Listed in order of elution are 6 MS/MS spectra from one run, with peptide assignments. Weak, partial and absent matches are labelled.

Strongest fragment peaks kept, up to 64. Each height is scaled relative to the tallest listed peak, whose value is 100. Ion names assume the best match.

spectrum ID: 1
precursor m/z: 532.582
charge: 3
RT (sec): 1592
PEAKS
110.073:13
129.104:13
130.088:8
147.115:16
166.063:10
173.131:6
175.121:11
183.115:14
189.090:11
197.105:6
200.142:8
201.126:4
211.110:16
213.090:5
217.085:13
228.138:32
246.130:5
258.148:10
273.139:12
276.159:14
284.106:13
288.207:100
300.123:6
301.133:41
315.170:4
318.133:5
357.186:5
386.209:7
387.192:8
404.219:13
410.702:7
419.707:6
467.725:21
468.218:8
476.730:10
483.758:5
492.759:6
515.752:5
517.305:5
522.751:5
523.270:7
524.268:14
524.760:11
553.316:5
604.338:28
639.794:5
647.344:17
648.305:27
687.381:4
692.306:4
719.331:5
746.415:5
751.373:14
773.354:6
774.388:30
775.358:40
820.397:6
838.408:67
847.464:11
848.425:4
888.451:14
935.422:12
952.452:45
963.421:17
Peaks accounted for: 110.07 (H immonium) | 129.10 (y1-H2O) | 130.09 (y1-NH3) | 147.12 (y1) | 258.15 (y2-H2O) | 273.14 (a2) | 276.16 (y2) | 301.13 (b2) | 387.19 (y3-H2O) | 639.79 (y12-NH3++) | 648.31 (y12++) | 719.33 (y7)
Ranked matches:
* YHPDLNHDAGAEEK | 90%
PTMs: none
Matched intensity: 19%
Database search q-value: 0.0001
Precursor neutral mass: 1594.724 Da
Another precursor seems to contribute: INSM(+15.99)SIQEK (2+, m/z 533.27): 228.14 (b2) | 315.17 (b3) | 404.22 (y3) | 517.31 (y4) | 604.34 (y5) | 751.37 (y6) | 838.41 (y7) | 952.45 (y8)

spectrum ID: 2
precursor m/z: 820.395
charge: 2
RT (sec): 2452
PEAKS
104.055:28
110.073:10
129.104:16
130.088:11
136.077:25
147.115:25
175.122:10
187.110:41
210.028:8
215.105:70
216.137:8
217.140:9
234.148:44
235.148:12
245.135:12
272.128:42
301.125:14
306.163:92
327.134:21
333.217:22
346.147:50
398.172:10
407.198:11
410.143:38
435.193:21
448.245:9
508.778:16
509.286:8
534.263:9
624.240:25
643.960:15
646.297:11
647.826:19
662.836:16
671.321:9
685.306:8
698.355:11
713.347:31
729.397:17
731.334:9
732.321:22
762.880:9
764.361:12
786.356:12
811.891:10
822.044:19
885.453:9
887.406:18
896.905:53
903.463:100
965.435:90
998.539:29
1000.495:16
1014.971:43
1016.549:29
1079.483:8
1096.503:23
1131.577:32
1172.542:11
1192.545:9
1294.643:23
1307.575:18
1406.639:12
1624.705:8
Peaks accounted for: 104.06 (M immonium) | 129.10 (y1-H2O) | 130.09 (y1-NH3) | 136.08 (Y immonium) | 147.12 (y1) | 187.11 (a2) | 215.11 (b2) | 216.14 (y2-H2O) | 234.15 (y2) | 333.22 (y3) | 346.15 (b3) | 410.14 (int. MYD) | 448.25 (y4) | 508.78 (y9++) | 624.24 (b5) | 647.83 (y11++) | 713.35 (y12++) | 762.88 (y13++) | 885.45 (y8-H2O) | 903.46 (y8) | 998.54 (y9-H2O) | 1016.55 (y9) | 1131.58 (y10) | 1192.55 (b10) | 1294.64 (y11) | 1307.58 (b11) | 1406.64 (b12)
Ranked matches:
* DVMYDIPSRDDVSK | 99%
PTMs: none
Matched intensity: 51%
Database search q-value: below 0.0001
Precursor neutral mass: 1638.775 Da

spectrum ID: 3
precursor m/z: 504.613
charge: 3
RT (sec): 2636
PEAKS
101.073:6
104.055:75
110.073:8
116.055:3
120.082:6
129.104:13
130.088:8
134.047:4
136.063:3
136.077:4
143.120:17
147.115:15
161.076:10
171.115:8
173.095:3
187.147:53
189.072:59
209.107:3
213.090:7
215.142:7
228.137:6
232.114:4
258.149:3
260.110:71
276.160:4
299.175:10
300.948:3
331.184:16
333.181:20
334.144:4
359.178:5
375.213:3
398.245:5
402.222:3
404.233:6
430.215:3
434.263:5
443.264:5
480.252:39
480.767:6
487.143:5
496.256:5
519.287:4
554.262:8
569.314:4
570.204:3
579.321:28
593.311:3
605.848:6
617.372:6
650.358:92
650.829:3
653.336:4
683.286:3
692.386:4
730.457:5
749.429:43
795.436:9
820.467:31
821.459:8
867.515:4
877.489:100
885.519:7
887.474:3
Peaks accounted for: 130.09 (y1-NH3) | 147.12 (y1) | 173.10 (a2) | 443.26 (y8++) | 605.85 (y11++) | 885.52 (y8)
Ranked matches:
* EATPDIPKLDDVAK | 60%
Precursor neutral mass: 1510.817 Da

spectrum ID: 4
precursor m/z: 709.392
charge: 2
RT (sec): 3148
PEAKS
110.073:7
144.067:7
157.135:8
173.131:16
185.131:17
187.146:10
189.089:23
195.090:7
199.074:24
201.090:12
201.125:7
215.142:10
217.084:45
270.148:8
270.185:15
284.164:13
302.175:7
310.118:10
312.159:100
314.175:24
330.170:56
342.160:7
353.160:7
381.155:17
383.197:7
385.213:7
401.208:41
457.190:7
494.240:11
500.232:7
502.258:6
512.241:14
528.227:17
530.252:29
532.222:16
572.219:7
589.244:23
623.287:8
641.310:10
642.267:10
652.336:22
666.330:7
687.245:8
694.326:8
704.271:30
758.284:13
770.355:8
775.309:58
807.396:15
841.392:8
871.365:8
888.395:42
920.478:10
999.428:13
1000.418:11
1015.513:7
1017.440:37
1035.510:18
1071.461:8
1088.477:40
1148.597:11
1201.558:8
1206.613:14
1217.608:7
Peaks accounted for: 270.19 (b3) | 807.40 (y7) | 920.48 (y8) | 1035.51 (y9) | 1148.60 (y10)
Ranked matches:
* IGVLDIDSTEISR | 80%
* IGVLDIDSTELSR | 5%
These differ only by I and L, which have the same mass.
Precursor neutral mass: 1416.769 Da

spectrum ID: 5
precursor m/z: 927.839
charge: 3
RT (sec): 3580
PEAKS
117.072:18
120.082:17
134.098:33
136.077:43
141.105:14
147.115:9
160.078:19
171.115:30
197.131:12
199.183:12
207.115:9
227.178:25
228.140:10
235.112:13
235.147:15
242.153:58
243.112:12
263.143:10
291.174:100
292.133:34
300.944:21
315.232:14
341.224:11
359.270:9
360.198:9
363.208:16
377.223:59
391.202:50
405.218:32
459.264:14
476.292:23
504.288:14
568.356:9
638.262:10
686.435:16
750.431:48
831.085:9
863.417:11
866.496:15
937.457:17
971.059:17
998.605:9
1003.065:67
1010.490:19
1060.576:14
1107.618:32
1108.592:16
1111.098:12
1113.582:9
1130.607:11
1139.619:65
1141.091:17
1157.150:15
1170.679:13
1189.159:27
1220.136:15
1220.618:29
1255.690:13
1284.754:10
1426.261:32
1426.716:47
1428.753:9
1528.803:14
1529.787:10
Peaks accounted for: 120.08 (F immonium) | 136.08 (Y immonium) | 147.12 (y1) | 171.12 (b2) | 242.15 (b3) | 292.13 (int. GAY) | 359.27 (y3) | 360.20 (int. M(+15.99)VL) | 377.22 (a4) | 391.20 (int. GAYV) | 405.22 (b4) | 476.29 (a5) | 504.29 (b5) | 686.44 (y6-CH4SO) | 750.43 (y6) | 971.06 (y18-CH4SO++) | 1003.07 (y18++) | 1060.58 (y19++) | 1107.62 (y21-CH4SO++) | 1111.10 (y20++) | 1130.61 (y21-H2O++) | 1139.62 (y21++) | 1170.68 (y10)
Ranked matches:
* IGAYVGTDPTADSLHLGHLIPFM(+15.99)VLK | 90%
PTMs: oxidation on M23
Matched intensity: 48%
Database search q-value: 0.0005
Precursor neutral mass: 2780.495 Da

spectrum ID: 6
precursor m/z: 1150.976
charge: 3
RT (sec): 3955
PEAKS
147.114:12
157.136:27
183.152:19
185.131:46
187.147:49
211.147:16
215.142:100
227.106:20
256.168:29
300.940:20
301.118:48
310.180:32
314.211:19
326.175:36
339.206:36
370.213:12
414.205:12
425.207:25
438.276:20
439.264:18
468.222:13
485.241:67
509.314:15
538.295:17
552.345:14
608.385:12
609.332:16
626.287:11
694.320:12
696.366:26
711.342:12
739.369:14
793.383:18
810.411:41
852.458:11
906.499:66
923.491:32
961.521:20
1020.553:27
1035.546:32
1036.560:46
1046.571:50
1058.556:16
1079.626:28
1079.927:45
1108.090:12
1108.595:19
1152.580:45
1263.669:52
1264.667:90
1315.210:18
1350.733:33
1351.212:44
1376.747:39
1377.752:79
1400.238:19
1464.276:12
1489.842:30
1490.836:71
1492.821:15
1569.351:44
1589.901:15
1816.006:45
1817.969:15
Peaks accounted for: 187.15 (a2) | 215.14 (b2) | 314.21 (b3) | 961.52 (y17++) | 1046.57 (y29+++) | 1058.56 (y19++) | 1108.09 (y20++) | 1108.60 (y20++ 13C) | 1315.21 (y24++) | 1350.73 (y25++) | 1400.24 (y26++) | 1464.28 (y27++) | 1569.35 (y29++)
Ranked matches:
* TIVPIQVAVESVVGHPQFVSFDAEKLEGSLVR | 90%
PTMs: none
Matched intensity: 21%
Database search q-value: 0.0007
Precursor neutral mass: 3449.906 Da

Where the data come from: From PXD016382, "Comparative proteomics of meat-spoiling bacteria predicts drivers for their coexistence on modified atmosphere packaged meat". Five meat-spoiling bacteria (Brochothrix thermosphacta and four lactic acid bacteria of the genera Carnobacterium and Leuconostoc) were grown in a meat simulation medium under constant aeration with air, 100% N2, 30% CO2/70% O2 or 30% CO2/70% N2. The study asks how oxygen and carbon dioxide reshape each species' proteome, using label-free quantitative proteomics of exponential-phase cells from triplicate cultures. Proteolysis: trypsin. Precursors were fragmented using HCD; instrument: Q Exactive HF-X.